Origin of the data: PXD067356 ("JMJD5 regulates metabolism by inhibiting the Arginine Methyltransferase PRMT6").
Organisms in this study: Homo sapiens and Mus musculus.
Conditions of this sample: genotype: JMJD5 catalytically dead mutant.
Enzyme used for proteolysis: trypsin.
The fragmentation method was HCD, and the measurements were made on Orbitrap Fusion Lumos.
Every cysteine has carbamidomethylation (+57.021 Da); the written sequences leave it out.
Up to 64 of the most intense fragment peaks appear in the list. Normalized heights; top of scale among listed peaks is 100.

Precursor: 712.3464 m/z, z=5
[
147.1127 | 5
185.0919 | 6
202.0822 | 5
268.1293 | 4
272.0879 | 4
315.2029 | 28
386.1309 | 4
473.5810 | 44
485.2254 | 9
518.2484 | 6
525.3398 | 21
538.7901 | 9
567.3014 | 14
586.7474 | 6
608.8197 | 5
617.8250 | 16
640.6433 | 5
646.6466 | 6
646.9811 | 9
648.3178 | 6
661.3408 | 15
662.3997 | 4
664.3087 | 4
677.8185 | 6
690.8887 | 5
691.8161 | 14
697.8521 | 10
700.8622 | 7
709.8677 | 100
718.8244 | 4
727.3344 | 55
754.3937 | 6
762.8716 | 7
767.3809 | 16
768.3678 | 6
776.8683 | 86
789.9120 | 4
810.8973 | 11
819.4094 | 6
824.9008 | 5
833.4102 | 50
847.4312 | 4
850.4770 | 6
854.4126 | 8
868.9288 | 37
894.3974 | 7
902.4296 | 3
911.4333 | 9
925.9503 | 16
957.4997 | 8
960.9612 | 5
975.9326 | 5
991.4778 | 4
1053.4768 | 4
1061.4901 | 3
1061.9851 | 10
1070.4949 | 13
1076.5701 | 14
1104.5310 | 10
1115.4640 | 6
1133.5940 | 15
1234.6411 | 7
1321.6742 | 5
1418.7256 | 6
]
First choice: no peptide assigned
Neutral mass: 3556.696 Da